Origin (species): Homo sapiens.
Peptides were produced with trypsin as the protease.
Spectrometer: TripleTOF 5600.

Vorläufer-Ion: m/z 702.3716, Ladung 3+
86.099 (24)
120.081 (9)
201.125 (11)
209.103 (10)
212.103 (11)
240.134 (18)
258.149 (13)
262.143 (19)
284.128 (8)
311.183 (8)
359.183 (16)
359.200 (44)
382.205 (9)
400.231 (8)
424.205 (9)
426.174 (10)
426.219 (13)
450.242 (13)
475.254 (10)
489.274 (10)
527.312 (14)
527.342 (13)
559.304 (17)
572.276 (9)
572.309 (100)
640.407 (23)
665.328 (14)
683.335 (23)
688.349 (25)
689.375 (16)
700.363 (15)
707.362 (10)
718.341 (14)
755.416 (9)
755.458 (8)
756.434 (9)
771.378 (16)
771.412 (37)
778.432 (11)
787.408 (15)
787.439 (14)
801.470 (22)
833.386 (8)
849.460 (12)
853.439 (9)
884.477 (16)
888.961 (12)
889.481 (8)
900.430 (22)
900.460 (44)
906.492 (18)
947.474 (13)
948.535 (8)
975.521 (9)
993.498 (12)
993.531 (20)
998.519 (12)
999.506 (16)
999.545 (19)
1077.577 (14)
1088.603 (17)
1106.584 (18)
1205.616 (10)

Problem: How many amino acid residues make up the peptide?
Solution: Its length is 21 residues.

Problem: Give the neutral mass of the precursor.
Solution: 2104.093 Da, which is the difference m/z − 1.00728 multiplied by 3.

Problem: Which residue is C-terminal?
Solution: K, that is, lysine.

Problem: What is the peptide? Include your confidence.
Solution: GSLAAVAHAQSLVEAQPNVDK
Confidence: firm, 99%

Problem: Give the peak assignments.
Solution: [(86.099, "immonium L/I"), (201.125, "internal-SL"), (209.103, "internal-AH"), (212.103, "internal-PN"), (240.134, "b3-H2O"), (258.149, "b3"), (262.143, "y2"), (382.205, "b5-H2O"), (475.254, "y4"), (572.309, "y5"), (683.335, "y6-NH3"), (689.375, "b8-H2O"), (700.363, "y6"), (771.412, "y7"), (778.432, "b9"), (853.439, "y16 2+"), (888.961, "y17 2+"), (900.430, "y8"), (906.492, "b10"), (993.498, "b11"), (999.506, "y9"), (1088.603, "b12-H2O"), (1106.584, "b12")]

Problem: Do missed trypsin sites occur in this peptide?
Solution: None were missed.